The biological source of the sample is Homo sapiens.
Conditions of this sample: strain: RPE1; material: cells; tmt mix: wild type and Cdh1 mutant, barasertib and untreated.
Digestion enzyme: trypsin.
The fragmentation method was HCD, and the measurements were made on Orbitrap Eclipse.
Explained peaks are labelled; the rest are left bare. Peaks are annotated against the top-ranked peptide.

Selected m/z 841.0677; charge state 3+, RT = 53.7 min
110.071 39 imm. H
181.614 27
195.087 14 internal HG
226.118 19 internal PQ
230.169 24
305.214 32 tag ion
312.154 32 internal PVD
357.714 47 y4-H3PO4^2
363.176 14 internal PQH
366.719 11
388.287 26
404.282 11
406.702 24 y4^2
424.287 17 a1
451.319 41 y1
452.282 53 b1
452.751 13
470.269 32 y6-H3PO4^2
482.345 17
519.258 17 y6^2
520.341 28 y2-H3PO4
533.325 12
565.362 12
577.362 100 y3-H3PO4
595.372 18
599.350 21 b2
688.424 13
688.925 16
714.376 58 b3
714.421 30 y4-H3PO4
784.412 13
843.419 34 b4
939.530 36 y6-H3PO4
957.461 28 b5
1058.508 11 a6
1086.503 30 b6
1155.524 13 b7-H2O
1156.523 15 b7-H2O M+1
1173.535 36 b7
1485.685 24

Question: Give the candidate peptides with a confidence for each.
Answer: [TMTpro]-FFDENESPVDPQHGS[Phospho]K[TMTpro], high

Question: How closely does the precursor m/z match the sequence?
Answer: Error in ppm: -0.3 (calculated m/z 841.0679).

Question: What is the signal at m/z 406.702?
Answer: m/z 406.702 is labelled y4^2, which refers to the last 4 residues (HGSK), charge 2+.

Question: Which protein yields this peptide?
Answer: Protein GOLM2 (GOLM2, Q6P4E1), residues 360 to 375.

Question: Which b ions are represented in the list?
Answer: b1, b2, b3, b4, b5, b6 and b7.